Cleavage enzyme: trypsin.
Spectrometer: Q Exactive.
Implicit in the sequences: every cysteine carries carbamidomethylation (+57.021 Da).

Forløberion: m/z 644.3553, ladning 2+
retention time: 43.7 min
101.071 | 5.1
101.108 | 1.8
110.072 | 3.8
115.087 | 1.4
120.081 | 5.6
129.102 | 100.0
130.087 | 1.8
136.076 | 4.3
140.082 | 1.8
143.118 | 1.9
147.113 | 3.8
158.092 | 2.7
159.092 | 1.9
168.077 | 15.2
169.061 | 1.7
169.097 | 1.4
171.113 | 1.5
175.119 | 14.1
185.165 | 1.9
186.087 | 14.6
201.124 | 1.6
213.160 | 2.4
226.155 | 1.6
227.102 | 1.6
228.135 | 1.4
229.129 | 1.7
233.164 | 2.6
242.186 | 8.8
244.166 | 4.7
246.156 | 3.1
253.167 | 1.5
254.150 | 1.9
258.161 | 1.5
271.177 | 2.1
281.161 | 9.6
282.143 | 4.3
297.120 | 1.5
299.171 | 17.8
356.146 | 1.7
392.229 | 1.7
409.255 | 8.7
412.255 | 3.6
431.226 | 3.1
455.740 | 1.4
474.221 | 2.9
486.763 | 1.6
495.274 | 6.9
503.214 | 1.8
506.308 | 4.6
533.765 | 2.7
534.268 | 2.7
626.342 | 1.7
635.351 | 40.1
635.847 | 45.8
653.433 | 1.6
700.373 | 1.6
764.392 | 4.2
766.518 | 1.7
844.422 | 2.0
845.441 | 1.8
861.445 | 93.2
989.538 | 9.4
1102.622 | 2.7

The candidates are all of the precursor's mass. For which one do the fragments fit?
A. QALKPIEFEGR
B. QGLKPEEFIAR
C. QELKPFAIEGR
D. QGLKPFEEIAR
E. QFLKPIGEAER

Answer: B (QGLKPEEFIAR).

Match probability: 0.99
Matched peaks: a1 = 101.071, immonium K = 101.108, immonium F = 120.081, GL-CO internal = 143.118, a2 = 158.092, b2-H2O = 168.077, b2-NH3 = 169.061, GL internal = 171.113, y1 = 175.119, b2 = 186.087, KP internal = 226.155, PE internal = 227.102, y2-NH3 = 229.129, LK internal = 242.186, y2 = 246.156, b5-NH3 2+ = 254.150, a3 = 271.177, b3-H2O = 281.161, b3-NH3 = 282.143, b3 = 299.171, PEE internal = 356.146, b4-H2O = 409.255, y7 2+ = 431.226, y8-NH3 2+ = 486.763, y8 2+ = 495.274, PEEF internal = 503.214, y4 = 506.308, y5 = 635.351, parent-NH3 2+ = 635.847, y6 = 764.392, y7-NH3 = 844.422, y7 = 861.445, y8 = 989.538, y9 = 1102.622